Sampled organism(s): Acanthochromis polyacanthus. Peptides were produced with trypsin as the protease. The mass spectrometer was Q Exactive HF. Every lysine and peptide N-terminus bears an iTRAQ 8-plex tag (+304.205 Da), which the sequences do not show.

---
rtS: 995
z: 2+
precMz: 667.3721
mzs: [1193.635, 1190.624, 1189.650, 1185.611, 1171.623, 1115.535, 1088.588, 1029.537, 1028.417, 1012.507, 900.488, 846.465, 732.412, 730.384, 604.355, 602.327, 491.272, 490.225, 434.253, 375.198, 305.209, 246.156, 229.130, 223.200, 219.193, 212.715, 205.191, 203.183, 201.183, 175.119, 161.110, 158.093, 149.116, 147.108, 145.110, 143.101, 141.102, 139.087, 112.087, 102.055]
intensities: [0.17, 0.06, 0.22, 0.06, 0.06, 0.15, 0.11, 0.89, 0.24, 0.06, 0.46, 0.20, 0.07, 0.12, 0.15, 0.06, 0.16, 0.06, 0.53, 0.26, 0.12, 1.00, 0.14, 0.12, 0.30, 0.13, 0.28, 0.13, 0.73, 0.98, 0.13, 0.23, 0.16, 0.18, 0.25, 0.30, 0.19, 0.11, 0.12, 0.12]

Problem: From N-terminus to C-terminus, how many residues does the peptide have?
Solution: 9 residues in total.

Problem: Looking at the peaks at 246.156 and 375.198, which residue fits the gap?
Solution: The spacing of 129.042 matches glutamate (E), whose residue mass is 129.043.

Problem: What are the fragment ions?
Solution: [(175.119, "y1 +R"), (246.156, "y2 +A"), (375.198, "y3 +E"), (602.327, "y5 +NI"), (730.384, "y6 +Q"), (900.488, "y8 +GL"), (434.253, "b1 +E"), (491.272, "b2 +G"), (604.355, "b3 +L"), (732.412, "b4 +Q"), (846.465, "b5 +N"), (1088.588, "b7 +IE"), (158.093, "y1-17"), (229.130, "y2-17"), (102.055, "Imm-E"), (112.087, "Imm-R-17")]

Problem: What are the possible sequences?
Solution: EGLQNIEAR (confidence 99%)

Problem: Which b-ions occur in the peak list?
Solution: b1, b2, b3, b4, b5 and b7.

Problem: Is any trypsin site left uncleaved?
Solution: None.

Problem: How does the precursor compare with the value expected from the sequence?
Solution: The theoretical m/z is 667.3725, which gives an error of -0.6 ppm.

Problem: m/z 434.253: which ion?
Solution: The identity of the m/z 434.253 peak is b1: the first residue (E), charge 1+.